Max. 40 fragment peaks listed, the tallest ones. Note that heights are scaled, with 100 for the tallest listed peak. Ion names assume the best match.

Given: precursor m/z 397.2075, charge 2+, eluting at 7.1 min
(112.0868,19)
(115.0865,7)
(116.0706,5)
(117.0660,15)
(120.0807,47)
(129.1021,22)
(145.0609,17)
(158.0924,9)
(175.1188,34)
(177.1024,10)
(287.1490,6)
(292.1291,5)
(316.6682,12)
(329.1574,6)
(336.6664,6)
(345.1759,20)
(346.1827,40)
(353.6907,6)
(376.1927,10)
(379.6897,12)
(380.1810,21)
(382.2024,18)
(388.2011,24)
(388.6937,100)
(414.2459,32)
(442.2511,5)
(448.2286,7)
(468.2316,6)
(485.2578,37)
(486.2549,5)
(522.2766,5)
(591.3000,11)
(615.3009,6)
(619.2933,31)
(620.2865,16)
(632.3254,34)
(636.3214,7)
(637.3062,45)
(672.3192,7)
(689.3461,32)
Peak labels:
175.12 y1 +R
346.18 y3 +GN
353.69 y6++ +GFR
145.06 b2 +SG
292.13 b3 +F
448.23 b4 +R
619.29 b6 +GN
158.09 y1-NH3
329.16 y3-NH3
485.26 y4-NH3
632.33 y5-NH3
316.67 y5-NH3++
689.35 y6-NH3
345.18 y6-NH3++
117.07 a2
591.30 a6
388.20 precursor-H2O++
388.69 precursor-NH3++
112.09 immonium R-NH3
120.08 immonium F
Sequence: SGFRGNR, almost certain, 98%
Modified residues: none; Theoretical neutral mass: 792.3991 Da; Measured neutral mass: 792.400 Da; Residues the ladder does not order: G5-N6

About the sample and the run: Species: Akkermansia muciniphila ATCC BAA-835. Experimental condition: strain: MucT (ATCC BAA-835); material: cells; medium: basal medium; treatment: vehicle control; time: 12 h. enzyme=trypsin. Acquisition: HCD on Orbitrap Exploris 480.